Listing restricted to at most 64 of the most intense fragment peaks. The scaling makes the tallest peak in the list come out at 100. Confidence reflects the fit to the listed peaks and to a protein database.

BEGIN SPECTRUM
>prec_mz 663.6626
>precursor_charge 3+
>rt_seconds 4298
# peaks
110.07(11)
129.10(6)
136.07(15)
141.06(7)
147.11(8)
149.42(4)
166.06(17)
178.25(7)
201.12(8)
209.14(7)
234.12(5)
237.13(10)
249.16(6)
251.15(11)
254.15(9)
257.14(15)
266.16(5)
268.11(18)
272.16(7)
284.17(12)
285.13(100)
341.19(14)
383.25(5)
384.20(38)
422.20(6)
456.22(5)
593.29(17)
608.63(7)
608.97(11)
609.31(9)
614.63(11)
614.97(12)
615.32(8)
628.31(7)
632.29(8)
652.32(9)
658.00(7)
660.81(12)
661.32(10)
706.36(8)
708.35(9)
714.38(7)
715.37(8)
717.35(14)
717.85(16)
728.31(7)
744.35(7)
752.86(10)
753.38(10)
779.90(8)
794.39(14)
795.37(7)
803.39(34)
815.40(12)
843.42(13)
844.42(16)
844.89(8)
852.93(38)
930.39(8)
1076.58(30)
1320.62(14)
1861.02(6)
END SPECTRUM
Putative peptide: FHVTALGGTFDHIHDGHK
Est. probability: 99%
Other contenders: n/a
Formula: C90H129N27O25 | Backbone bonds with an ion: 12 of 17 | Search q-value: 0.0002 | Measured neutral mass: 1987.966 Da
Fragment assignments: 110.07 = immonium H, 129.10 = y(1)-H2O, 147.11 = y(1), 201.12 = internal VT, 234.12 = b(4)-H2O 2+, 237.13 = internal HV, 251.15 = internal HI, 254.15 = internal VTA-H2O, 257.14 = a(2), 266.16 = y(2)-H2O, 272.16 = internal VTA, 284.17 = y(2), 285.13 = b(2), 341.19 = y(3), 384.20 = b(3), 456.22 = y(4), 593.29 = y(5), 632.29 = y(11) 2+, 660.81 = y(12) 2+, 706.36 = y(6), 708.35 = y(13)-H2O 2+, 717.35 = y(13) 2+, 717.85 = y(13) 2+ isotope, 744.35 = y(14)-NH3 2+, 794.39 = y(15)-H2O 2+, 803.39 = y(15) 2+, 843.42 = y(7), 844.42 = y(16)-NH3 2+, 852.93 = y(16) 2+, 1320.62 = y(12)

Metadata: Sample conditions: organism: Saccharomyces cerevisiae. Digestion enzyme: trypsin. Fragmented by HCD.